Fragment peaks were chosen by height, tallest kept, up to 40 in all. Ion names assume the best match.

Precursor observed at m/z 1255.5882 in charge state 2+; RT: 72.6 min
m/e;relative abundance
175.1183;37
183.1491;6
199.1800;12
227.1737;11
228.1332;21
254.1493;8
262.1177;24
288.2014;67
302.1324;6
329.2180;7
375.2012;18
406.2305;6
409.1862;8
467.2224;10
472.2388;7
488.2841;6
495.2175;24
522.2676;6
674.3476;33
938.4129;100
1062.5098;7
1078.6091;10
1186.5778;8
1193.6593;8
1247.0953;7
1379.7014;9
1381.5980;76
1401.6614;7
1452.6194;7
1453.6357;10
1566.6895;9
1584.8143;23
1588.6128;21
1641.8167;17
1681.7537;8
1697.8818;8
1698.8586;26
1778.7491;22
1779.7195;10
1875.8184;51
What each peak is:
- y1 +R, 175.1183
- y2 +I, 288.2014
- y6, 674.3476
- y12, 1381.5980
- y13 +A, 1452.6194
- y14 +N, 1566.6895
- y16 +PD, 1778.7491
- y17 +P, 1875.8184
- y17²⁺, 938.4129
- b2 +LL, 227.1737
- b4 +FN, 488.2841
- a2, 199.1800
- p-NH3²⁺, 1247.0953
- internal FN, 262.1177
- internal LFN, 375.2012
- internal FNF, 409.1862
- internal PPDNA, 495.2175
- internal LFNF, 522.2676
Call: LLFNFPPDNAPYTC[+57.0215]ADAEADIR
How sure: 90%
Modified residues: carbamidomethylation on C14; Elemental formula: C112H164N28O36S; Mass error: +1.4 ppm; Backbone bonds with an ion: 10 of 21; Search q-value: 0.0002; Source protein: Peptidase C-terminal archaeal/bacterial domain-containing protein (PTTT1_LOCUS22653, A0A8J9T5K1); Location: 144-165; Organism: Phaeodactylum tricornutum; Measured neutral mass: 2509.162 Da; Residues whose order the peaks leave open: F3-N4, P7-D8, P11-D16, A17-D20

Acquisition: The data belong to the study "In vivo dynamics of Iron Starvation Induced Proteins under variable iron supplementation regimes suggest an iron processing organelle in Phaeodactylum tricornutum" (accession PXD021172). In terms of species, the sample is from Phaeodactylum tricornutum. Sample conditions: material: cells. The protease here was trypsin. The experiment used Q Exactive Plus as its mass spectrometer.